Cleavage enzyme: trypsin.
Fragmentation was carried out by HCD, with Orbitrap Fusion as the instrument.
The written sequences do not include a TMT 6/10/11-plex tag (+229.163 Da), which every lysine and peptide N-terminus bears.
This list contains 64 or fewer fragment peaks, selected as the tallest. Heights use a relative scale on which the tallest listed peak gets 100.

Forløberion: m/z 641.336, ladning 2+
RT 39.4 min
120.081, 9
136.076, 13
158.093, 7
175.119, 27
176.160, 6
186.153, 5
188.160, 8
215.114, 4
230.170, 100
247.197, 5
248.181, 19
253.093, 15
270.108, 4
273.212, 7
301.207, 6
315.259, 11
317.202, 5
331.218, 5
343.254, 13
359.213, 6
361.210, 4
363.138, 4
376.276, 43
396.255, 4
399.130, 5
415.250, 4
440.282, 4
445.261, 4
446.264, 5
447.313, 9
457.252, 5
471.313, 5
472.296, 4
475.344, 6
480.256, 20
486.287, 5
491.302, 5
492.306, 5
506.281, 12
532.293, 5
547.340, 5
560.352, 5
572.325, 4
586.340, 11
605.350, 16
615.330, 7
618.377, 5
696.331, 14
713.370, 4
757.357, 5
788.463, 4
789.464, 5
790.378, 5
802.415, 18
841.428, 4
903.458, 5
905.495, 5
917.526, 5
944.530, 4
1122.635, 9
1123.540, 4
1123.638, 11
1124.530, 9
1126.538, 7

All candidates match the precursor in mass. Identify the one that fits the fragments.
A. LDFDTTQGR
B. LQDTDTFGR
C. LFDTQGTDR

Answer: B

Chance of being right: 0.99
Labelled peaks: {"175.119": "y1+", "480.256": "y4+", "696.331": "y6+", "343.254": "b1+", "471.313": "b2+", "586.340": "b3+", "802.415": "b5+", "903.458": "b6+", "158.093": "y1-NH3+", "215.114": "y2-NH3+", "315.259": "a1+", "120.081": "imm. F", "230.170": "cleaved tag"}